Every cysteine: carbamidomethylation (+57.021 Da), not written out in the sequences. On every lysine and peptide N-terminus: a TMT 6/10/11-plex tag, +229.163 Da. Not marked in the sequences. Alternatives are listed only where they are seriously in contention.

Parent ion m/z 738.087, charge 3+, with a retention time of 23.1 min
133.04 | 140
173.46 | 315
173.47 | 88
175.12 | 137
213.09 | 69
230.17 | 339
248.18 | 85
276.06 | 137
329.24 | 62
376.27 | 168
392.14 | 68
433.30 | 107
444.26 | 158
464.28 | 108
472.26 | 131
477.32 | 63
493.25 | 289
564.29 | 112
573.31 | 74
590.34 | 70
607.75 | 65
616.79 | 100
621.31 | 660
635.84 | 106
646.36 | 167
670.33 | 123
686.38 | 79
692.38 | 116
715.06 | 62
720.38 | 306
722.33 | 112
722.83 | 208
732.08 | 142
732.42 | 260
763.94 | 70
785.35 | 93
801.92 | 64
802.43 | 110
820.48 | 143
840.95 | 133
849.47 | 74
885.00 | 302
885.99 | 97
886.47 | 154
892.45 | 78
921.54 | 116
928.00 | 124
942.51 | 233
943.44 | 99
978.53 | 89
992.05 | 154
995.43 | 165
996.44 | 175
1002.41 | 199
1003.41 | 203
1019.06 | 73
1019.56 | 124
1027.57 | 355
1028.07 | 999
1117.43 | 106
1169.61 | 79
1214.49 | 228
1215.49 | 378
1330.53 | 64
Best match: VDELKPEFQNVGK and a sodium ion in place of a proton (+21.982 Da), position not fixed by the fragments, 0.90
Protein's organism: Chaetomium thermophilum
Observed mass: 2211.239 Da
Explained peaks:
ion	m/z
whole tag	230.17
b1	329.24
y1	376.27
y2	433.30
b2	444.26
b3	573.31
y11 3+	590.34
b7 2+	646.36
b4	686.38
precursor-H2O 3+	732.08
precursor-NH3 3+	732.42
y9 2+	763.94
y10 2+	820.48
b10 2+	840.95
y11 2+	885.00
y6	921.54
y12 2+	942.51
y8	1169.61

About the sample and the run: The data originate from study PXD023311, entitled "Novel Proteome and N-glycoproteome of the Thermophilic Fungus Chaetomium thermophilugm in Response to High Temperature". Sample species: Thermochaetoides thermophila. The study asks how the thermophilic fungus Chaetomium thermophilum adapts to high temperature. Mycelia grown for 3 days at the minimum, optimum and maximum growth temperatures (30, 50 and 55 °C) were compared by TMT-labelled quantitative proteomics and HILIC-enriched N-glycoproteomics. Recorded for this sample: strain: CGMCC 3.17990; material: mycelium; medium: CCM medium; time: 3 days growth; temperature: 30, 50 and 55 °C mixed in one TMT set; fraction: 4. The proteins underwent trypsin digestion. Data were collected with HCD fragmentation on Q Exactive Plus.